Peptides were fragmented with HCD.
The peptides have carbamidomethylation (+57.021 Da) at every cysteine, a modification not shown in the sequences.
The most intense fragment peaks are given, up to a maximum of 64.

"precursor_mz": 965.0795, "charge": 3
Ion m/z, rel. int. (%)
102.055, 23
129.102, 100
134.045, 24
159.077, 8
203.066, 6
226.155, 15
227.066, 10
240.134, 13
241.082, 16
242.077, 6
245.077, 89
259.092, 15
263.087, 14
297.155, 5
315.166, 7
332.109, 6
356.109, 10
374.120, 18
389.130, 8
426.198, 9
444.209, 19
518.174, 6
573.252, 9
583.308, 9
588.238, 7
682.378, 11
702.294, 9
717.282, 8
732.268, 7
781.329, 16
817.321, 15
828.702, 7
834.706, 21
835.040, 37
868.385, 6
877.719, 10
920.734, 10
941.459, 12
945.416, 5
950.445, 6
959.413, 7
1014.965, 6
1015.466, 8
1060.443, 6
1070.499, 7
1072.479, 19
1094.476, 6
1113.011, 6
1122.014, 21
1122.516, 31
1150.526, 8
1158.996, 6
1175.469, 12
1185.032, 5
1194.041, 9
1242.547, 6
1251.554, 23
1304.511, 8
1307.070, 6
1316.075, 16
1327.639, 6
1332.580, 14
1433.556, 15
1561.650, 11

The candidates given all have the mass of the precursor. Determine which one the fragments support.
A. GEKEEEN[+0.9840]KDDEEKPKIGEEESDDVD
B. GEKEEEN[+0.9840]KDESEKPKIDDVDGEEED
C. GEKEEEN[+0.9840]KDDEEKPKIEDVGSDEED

Candidate C.

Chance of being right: 99%
Fragment assignments: y1+ (134.045), y2+ (263.087), y12+ (1332.580), b3+ (315.166), b4+ (444.209), b5+ (573.252), b6+ (702.294), b7+ (817.321), b8+ (945.416), b9+ (1060.443), b10+ (1175.469), b10++ (588.238), b11+ (1304.511), b12+ (1433.556), b12++ (717.282), b13+ (1561.650), b13++ (781.329), b16++ (950.445), b17++ (1014.965), b18++ (1072.479), b19++ (1122.014), b20++ (1150.526), b21++ (1194.041), b22++ (1251.554), b23++ (1316.075), y2-H2O+ (245.077), y3-H2O+ (374.120), y7-H2O+ (732.268), b3-H2O+ (297.155), b4-H2O+ (426.198), b19-H2O++ (1113.011), b21-H2O++ (1185.032), b22-H2O++ (1242.547), b23-H2O++ (1307.070), a2+ (159.077), p-NH3+++ (959.413), internal-SD (203.066), internal-KP (226.155), internal-EE-H2O (241.082), internal-EE (259.092), internal-SDE (332.109), internal-GSDE (389.130), internal-PKIED (583.308), internal-PKIEDV (682.378), immonium E (102.055), b17++ M+1 (1015.466), b19++ M+1 (1122.516)